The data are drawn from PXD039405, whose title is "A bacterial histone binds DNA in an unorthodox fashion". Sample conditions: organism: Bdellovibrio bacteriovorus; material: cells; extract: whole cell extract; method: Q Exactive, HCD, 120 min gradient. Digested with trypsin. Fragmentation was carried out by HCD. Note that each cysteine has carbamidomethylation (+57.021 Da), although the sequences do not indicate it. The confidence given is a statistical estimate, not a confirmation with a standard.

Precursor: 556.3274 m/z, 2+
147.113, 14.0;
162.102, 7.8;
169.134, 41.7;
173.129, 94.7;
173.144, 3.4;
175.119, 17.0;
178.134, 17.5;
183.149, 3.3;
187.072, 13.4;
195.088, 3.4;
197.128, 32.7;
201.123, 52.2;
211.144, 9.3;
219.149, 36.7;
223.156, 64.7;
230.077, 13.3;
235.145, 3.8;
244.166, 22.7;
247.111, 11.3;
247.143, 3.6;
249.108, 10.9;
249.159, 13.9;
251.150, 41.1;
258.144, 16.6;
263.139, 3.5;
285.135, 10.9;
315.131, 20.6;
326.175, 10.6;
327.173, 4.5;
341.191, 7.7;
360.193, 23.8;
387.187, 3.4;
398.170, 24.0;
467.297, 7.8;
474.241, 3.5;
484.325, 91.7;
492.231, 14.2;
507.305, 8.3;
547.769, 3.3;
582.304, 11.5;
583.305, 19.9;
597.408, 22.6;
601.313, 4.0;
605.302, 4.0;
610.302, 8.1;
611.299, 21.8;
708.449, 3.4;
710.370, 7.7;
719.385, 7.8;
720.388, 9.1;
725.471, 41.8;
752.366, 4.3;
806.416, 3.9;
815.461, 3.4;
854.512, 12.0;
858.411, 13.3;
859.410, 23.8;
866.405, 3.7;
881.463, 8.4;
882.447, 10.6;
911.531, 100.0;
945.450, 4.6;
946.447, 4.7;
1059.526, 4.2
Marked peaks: 175.12 = y1 +R | 484.33 = y4 +PLV | 597.41 = y5 +I | 725.47 = y6 +Q | 854.51 = y7 +E | 911.53 = y8 +G | 201.12 = b2 +SL | 258.14 = b3 +G | 387.19 = b4 +E | 467.30 = y4-17 | 708.45 = y6-17 | 611.30 = b6-17 | 173.13 = a2 | 183.15 = internal IP-28 | 187.07 = internal GE | 211.14 = internal IP | 315.13 = internal GEQ
Call: SLGEQIPLVR - 0.99
Molecular formula: C49H86N14O15
Precursor mass error: +0.5 ppm
Matched intensity: 46%
Backbone bonds with an ion: 6 of 9
Protein: ABC transporter ATP-binding protein (B9G79_01685, A0A1Z3ND26)
Position in protein: 328-337
Order taken from the database: S1-L2, P7-V9